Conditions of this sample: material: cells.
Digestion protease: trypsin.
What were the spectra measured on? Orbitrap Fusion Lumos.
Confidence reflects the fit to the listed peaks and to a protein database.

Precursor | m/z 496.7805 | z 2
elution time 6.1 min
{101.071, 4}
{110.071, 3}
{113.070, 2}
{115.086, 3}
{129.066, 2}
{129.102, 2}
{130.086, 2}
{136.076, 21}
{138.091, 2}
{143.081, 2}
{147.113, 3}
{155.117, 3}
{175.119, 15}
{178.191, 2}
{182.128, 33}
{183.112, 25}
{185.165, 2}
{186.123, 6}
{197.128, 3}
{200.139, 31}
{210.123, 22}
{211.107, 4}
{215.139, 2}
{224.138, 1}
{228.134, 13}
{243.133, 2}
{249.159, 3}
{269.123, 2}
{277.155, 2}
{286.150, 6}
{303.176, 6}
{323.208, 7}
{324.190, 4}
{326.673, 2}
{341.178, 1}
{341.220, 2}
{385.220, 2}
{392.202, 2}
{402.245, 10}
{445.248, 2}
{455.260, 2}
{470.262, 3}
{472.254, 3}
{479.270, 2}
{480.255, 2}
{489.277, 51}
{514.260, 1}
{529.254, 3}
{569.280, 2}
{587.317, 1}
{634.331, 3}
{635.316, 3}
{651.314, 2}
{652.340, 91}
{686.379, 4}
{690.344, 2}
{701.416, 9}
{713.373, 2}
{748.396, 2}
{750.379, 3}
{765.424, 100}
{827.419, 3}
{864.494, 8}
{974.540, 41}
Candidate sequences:
1. QVIYSVQR (99%)
Theoretical neutral mass: 991.5451 Da | Precursor error: +1.4 ppm | Explained intensity: 69% | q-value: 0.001 | Order taken from the database: none
Annotated peaks: 101.071 [a1], 136.076 [Y immonium], 175.119 [y1], 200.139 [a2], 210.123 [b2-H2O], 211.107 [b2-NH3], 228.134 [b2], 249.159 [internal IY-CO], 277.155 [internal IY], 286.150 [y2-NH3], 303.176 [y2], 323.208 [b3-H2O], 324.190 [b3-NH3], 326.673 [y5++], 341.220 [b3], 385.220 [y3-NH3], 402.245 [y3], 472.254 [y4-NH3], 489.277 [y4], 634.331 [y5-H2O], 635.316 [y5-NH3], 652.340 [y5], 748.396 [y6-NH3], 765.424 [y6], 864.494 [y7]